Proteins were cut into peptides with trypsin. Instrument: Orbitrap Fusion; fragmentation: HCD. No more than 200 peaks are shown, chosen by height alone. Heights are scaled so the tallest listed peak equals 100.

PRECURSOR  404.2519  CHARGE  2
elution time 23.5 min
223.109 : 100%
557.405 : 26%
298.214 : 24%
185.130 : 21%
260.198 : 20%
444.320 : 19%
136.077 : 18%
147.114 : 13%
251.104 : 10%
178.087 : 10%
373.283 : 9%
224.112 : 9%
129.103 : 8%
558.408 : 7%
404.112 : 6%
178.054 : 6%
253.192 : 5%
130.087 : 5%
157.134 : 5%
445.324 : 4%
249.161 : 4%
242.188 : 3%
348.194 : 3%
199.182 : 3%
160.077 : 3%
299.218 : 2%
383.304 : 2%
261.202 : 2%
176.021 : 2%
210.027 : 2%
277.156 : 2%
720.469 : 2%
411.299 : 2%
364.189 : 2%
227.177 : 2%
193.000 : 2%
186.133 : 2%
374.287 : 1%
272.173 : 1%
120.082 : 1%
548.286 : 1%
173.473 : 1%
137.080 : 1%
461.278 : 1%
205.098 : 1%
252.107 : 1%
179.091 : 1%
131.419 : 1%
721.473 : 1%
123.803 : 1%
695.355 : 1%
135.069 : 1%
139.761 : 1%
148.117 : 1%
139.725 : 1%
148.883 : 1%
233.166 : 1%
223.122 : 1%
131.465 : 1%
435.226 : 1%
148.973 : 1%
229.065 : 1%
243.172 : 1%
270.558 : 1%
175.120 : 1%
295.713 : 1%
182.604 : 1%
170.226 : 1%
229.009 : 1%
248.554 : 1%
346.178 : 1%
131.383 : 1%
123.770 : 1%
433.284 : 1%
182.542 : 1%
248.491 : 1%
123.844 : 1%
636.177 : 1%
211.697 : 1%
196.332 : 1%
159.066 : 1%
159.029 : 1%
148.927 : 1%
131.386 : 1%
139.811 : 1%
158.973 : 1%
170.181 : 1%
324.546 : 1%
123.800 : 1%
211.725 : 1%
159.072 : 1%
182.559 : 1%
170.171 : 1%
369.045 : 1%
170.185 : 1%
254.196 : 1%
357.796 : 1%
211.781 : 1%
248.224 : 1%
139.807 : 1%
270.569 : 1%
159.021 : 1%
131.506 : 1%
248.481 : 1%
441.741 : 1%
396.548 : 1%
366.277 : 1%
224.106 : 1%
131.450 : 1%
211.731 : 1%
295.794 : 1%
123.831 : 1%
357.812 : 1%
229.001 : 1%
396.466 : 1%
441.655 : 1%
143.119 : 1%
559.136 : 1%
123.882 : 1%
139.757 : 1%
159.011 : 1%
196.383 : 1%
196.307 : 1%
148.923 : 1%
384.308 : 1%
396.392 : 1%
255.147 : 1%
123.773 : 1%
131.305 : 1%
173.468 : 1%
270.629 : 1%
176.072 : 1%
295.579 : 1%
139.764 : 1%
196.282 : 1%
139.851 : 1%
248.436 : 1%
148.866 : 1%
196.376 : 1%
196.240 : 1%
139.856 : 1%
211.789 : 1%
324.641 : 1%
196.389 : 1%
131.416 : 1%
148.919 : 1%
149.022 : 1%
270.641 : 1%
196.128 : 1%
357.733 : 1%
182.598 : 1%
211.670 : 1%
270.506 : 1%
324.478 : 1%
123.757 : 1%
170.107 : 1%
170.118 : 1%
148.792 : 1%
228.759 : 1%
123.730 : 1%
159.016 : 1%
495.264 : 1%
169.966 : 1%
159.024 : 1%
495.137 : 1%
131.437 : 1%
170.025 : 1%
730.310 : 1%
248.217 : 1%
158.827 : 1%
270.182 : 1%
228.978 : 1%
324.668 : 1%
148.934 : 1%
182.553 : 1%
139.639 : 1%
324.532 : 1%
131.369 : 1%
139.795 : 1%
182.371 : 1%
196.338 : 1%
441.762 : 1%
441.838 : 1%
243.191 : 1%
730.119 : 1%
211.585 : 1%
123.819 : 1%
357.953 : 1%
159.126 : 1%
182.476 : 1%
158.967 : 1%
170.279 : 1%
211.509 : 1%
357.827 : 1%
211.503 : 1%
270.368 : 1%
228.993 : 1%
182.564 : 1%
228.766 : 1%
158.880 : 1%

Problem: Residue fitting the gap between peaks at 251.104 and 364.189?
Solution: The gap equals 113.085 and corresponds to leucine or isoleucine (L/I), which has a residue mass of 113.084.

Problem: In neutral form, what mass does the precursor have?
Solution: First m/z − 1.00728, then × 2: 806.489 Da.

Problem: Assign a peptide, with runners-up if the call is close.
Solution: SYIALLK [almost certain]

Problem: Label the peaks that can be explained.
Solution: y1 = 147.114, y2 = 260.198, y3 = 373.283, y4 = 444.320, y5 = 557.405, y6 = 720.469, b2 = 251.104, b3 = 364.189, b4 = 435.226, y1-H2O = 129.103, y1-NH3 = 130.087, y2-H2O = 242.188, y2-NH3 = 243.172, b3-H2O = 346.178, a2 = 223.109, int. IA-CO = 157.134, int. IA = 185.130, int. LL-CO = 199.182, int. LL = 227.177, int. YI-CO = 249.161, int. YI = 277.156, int. IAL = 298.214, int. YIA = 348.194, int. IALL = 411.299, int. YIAL = 461.278, imm(Y) = 136.077, imm(Y) iso1 = 137.080, y1 iso1 = 148.117, int. IA iso1 = 186.133, a2 iso1 = 224.112, y2-H2O iso1 = 243.191, b2 iso1 = 252.107, y2 iso1 = 261.202, int. IAL iso1 = 299.218, y3 iso1 = 374.287, y4 iso1 = 445.324, y5 iso1 = 558.408, y6 iso1 = 721.473

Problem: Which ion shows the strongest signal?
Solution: The ion observed at m/z 223.109 is a2. It represents the first 2 residues (SY), charge 1+, minus CO.

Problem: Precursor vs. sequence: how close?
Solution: The deviation from the calculated m/z of 404.2524 is -1.2 ppm.